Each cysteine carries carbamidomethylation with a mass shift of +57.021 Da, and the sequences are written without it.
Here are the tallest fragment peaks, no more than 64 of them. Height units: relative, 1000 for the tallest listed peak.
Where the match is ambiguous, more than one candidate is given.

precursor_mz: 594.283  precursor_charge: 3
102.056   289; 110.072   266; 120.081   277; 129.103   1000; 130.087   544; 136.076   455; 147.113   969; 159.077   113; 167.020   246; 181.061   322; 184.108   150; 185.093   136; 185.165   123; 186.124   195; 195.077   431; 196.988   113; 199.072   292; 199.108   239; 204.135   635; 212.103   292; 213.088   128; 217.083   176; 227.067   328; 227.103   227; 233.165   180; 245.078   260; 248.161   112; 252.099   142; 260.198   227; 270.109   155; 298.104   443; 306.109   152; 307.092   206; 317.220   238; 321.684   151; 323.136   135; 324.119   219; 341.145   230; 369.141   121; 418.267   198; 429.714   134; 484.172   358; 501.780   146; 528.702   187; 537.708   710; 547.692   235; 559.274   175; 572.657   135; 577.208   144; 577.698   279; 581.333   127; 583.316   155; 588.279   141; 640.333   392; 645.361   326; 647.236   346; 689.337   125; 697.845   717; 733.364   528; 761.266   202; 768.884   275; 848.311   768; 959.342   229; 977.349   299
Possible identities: {"EDAAN[Deamidated]NYARGHYTIGK": "very strong"}
Modifications: deamidation on N5; Formula: C76H113N23O27; Calculated monoisotopic mass: 1779.8176 Da; Cleavages seen: 11 of 15; Order not shown by the fragments: E1-D2, A8-H11
Marked peaks: {"129.10": "y1-H2O", "147.11": "y1", "697.85": "y12^2", "204.14": "y2", "130.09": "y1-NH3", "733.36": "y13^2", "136.08": "imm(Y)", "298.10": "b3-H2O", "640.33": "y11^2", "484.17": "b5-H2O", "227.07": "b2-H2O", "102.06": "a1", "768.88": "y14^2", "110.07": "imm(H)", "245.08": "b2", "317.22": "y3", "418.27": "y4", "186.12": "y2-H2O", "217.08": "a2", "583.32": "y10^2", "501.78": "y9^2", "588.28": "prec-H2O^3", "581.33": "y5", "689.34": "y12-NH3^2", "369.14": "b4-H2O"}

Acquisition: The sample material stems from Homo sapiens. Recorded for this sample: method: Q Exactive, LC-MS/MS. Cleavage enzyme: trypsin. Which fragmentation method? HCD.